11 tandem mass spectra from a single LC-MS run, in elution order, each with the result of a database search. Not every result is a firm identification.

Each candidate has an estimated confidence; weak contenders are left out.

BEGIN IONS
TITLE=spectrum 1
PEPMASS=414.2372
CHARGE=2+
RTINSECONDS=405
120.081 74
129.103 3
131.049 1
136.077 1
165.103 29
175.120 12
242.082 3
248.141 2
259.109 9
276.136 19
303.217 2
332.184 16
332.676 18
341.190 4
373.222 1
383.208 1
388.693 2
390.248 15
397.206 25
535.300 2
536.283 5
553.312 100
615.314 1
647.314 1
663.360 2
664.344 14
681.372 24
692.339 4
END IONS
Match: no confident match

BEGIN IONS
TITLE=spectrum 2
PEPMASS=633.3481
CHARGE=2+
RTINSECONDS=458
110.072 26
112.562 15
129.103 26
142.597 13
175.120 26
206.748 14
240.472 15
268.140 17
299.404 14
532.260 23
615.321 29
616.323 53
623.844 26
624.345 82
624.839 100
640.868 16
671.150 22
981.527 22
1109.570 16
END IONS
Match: unidentified

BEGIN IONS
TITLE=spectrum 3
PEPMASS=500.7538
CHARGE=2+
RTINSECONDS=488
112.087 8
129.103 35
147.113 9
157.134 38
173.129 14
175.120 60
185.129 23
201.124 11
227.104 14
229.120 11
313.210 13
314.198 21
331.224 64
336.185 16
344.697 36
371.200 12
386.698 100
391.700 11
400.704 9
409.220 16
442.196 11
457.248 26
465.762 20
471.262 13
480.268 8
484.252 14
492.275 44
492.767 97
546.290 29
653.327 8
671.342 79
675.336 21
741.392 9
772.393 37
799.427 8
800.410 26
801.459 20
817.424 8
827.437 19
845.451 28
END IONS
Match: LDPEGSAPSK 80%
Assigned peaks: [(386.698, "y8(2+)"), (772.393, "y8"), (129.103, "y1-18"), (546.290, "y6"), (675.336, "y7"), (471.262, "y5-18"), (201.124, "a2"), (229.120, "b2"), (442.196, "int(PEGSA)"), (147.113, "y1")]

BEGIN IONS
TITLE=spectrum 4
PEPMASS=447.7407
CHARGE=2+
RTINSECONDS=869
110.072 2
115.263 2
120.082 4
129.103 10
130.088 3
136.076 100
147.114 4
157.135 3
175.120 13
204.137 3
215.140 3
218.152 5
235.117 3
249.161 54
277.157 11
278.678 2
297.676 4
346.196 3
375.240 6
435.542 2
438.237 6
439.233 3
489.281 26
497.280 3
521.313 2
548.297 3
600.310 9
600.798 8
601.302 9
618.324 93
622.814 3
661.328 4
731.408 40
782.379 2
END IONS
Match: YLENSLR 90%
Assigned peaks: [(136.076, "imm Y"), (618.324, "y5"), (249.161, "a2"), (731.408, "y6"), (489.281, "y4"), (175.120, "y1"), (277.157, "b2"), (601.302, "y5-17"), (600.310, "y5-18"), (375.240, "y3")]

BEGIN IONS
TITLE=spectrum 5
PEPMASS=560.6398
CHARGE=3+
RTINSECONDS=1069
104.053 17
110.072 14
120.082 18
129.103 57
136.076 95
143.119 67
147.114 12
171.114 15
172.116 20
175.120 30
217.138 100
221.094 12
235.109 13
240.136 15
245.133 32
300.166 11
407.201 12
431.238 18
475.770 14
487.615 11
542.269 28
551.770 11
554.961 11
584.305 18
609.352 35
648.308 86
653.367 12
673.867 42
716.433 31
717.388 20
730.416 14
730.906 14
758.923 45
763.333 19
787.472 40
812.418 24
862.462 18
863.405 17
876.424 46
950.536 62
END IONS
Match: YGLEGHELHLVTRR 90%
Assigned peaks: [(136.076, "imm Y"), (758.923, "y13(2+)"), (673.867, "y11(2+)"), (609.352, "y10(2+)"), (175.120, "y1"), (730.416, "y12(2+)"), (110.072, "imm H"), (221.094, "b2"), (554.961, "precursor-17(3+)")]

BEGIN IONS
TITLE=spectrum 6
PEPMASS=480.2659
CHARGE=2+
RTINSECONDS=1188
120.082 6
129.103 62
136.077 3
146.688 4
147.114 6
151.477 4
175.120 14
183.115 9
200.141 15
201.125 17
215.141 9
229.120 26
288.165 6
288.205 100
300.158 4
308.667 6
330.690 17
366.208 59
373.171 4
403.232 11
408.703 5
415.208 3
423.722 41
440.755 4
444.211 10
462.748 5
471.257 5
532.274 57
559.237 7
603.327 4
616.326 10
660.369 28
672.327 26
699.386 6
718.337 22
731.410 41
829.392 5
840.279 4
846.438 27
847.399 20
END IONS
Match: no peptide assigned

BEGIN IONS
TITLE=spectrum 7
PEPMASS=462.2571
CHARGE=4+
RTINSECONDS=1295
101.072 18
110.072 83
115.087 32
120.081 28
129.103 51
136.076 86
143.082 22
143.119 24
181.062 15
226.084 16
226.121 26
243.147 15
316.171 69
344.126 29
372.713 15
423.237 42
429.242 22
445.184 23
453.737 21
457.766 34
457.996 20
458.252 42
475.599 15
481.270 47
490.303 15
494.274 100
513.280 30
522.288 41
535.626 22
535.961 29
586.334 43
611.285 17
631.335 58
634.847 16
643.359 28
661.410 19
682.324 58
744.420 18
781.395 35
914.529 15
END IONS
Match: no reliable match

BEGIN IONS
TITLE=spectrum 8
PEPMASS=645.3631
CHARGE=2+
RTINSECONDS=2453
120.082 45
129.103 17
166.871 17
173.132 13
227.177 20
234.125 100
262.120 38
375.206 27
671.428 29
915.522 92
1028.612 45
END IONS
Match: unidentified

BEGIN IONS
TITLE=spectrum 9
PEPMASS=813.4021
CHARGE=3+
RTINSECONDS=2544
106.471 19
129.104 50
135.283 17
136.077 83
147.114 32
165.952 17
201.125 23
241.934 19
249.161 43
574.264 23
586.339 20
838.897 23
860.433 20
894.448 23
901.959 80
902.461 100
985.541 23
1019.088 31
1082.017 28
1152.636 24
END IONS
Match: unassigned

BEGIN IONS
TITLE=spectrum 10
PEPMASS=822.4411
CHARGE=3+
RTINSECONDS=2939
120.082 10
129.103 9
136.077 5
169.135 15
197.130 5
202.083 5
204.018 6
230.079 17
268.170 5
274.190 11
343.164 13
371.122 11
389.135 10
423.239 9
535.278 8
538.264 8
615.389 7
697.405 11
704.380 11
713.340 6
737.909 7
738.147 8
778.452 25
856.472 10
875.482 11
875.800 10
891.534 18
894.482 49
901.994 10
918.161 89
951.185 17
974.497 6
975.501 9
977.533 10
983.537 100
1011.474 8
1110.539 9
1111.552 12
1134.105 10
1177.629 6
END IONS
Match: DGSEIGATKPASVDFVLYLIDVR 60%
Assigned peaks: [(778.452, "y6"), (891.534, "y7"), (274.190, "y2"), (371.122, "b4-18"), (120.082, "imm F"), (389.135, "b4"), (615.389, "y5"), (136.077, "imm Y")]

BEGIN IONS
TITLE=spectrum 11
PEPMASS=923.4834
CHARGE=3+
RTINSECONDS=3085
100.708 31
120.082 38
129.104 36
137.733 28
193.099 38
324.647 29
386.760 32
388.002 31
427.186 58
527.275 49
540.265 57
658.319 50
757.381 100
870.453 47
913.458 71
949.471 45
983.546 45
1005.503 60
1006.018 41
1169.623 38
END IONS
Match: no peptide assigned

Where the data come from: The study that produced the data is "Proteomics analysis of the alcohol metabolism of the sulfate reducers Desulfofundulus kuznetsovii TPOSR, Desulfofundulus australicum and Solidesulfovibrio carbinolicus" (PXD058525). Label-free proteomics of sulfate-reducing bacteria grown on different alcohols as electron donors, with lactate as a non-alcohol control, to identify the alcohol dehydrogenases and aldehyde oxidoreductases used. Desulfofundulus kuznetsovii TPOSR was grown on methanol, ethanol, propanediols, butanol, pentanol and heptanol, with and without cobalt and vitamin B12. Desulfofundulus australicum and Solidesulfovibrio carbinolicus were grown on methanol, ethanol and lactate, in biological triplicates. Conditions of this sample: material: cells; genotype: wild type; treatment: electron donor: ethanol; dose: 20 mM; medium: sulfate basal medium with cobalt and vitamin B12; time: mid-exponential phase. The proteins underwent trypsin digestion. Fragmentation by HCD; spectra measured on Orbitrap Exploris 480.